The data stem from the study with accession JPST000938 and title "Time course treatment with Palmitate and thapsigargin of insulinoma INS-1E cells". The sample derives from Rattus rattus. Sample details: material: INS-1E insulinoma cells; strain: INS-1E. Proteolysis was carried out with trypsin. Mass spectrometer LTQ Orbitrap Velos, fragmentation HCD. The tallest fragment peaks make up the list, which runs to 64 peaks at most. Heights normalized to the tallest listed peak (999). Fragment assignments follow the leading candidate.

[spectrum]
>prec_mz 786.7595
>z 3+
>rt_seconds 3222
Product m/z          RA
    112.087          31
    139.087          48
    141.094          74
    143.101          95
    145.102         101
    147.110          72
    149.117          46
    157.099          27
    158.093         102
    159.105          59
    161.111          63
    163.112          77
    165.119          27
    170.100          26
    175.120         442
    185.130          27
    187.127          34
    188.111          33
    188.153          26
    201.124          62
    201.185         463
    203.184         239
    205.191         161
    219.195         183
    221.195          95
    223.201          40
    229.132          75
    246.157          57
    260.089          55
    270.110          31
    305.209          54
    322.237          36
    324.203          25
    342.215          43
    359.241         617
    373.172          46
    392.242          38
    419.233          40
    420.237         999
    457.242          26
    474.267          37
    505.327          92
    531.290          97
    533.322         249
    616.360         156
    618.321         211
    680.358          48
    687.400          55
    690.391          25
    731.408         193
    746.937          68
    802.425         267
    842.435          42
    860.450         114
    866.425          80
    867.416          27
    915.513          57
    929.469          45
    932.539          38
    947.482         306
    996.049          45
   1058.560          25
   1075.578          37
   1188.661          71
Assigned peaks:
- 112.09: imm(R-NH3)
- 158.09: y1-NH3
- 175.12: y1
- 185.13: int LA
- 201.12: int IS
- 229.13: y2-NH3
- 246.16: y2
- 260.09: int SGD
- 305.21: whole tag
- 342.22: y3-NH3
- 359.24: y3
- 373.17: int ISGD
- 392.24: a1
- 420.24: b1
- 457.24: y4-NH3
- 474.27: y4
- 505.33: a2
- 531.29: y5
- 533.32: b2
- 616.36: b3-CH4SO
- 618.32: y6
- 680.36: b3
- 687.40: b4-CH4SO
- 690.39: y10^2
- 731.41: y7
- 746.94: y11^2
- 802.43: b5-CH4SO
- 842.44: y8-H2O
- 860.45: y8
- 866.43: b5
- 867.42: b5 isotope
- 915.51: b6-CH4SO
- 929.47: y9-H2O
- 947.48: y9
Putative IDs:
* [+304.2054]-DLM[+15.9949]ADLK[+304.2054]SEISGDLAR - 99%
Modifications: an iTRAQ 8-plex tag on the N-terminus, oxidation on M3 and an iTRAQ 8-plex tag on K7
Elemental formula: C86[13C]14H172N26[15N]2O34S
Theoretical neutral mass: 2357.2722 Da
Bond coverage: 14 of 15
Neutral mass: 2357.257 Da
Residues whose order the peaks leave open: A4-D5